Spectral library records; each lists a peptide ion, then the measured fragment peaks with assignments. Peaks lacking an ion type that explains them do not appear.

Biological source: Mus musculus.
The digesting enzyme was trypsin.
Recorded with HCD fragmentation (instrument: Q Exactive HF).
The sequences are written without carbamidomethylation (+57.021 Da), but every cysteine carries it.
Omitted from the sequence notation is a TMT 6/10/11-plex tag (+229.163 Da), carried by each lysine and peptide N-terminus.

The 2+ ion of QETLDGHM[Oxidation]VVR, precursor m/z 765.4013
158.092 6 y1-NH3
175.119 52 y1
230.170 74 tag ion
330.234 21 a1
358.228 25 b1
373.256 8 y3
456.293 6 y4-CH4SO
459.275 6 a2
487.272 25 b2
505.758 19 b7^2
570.307 6 b3-H2O
588.318 18 b3
650.373 100 y6-CH4SO
701.401 7 b4
733.401 24 precursor-CH4SO^2
816.429 60 b5
873.450 33 b6
982.515 16 a7
1010.505 6 b7
Conf.: 99%